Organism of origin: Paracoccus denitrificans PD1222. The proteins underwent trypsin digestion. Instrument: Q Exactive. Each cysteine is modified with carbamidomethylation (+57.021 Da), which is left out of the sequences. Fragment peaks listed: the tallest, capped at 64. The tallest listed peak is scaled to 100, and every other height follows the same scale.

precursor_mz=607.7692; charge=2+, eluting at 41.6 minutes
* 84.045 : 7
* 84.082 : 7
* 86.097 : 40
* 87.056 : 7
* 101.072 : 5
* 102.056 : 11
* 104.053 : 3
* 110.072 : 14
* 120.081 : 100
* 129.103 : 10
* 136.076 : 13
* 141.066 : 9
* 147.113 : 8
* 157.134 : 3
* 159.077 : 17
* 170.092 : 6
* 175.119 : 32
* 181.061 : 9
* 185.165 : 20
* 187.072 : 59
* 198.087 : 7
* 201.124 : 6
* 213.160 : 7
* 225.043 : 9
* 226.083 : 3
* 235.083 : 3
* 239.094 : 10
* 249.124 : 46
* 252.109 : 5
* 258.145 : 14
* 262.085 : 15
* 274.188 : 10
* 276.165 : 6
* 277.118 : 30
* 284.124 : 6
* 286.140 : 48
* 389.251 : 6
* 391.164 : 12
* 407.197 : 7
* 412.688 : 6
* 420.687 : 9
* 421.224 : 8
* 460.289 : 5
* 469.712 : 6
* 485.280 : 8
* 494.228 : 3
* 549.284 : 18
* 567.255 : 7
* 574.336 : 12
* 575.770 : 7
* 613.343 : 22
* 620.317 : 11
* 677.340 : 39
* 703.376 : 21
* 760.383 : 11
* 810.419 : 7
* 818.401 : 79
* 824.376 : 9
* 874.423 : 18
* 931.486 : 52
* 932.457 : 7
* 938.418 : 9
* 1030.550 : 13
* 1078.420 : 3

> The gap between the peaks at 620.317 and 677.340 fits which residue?
Subtraction gives 57.023, which matches the residue mass of glycine (G) (57.021).

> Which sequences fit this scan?
FENM[+15.9949]GAQM[+15.9949]VR
Probability: 99%
Other contenders: none found

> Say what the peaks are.
84.045 [imm(E-H2O)] | 87.056 [imm(N)] | 101.072 [imm(Q)] | 102.056 [imm(E)] | 104.053 [imm(M)] | 120.081 [imm(F)] | 175.119 [y1] | 249.124 [a2] | 274.188 [y2] | 277.118 [b2] | 391.164 [b3] | 412.688 [y7²⁺] | 421.224 [y3] | 469.712 [y8²⁺] | 485.280 [y4-CH4SO] | 549.284 [y4] | 575.770 [prec-CH4SO²⁺] | 613.343 [y6-CH4SO] | 620.317 [y5] | 677.340 [y6] | 824.376 [y7] | 874.423 [y8-CH4SO] | 938.418 [y8]

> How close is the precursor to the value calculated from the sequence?
Expected m/z 607.7683; deviation +1.5 ppm.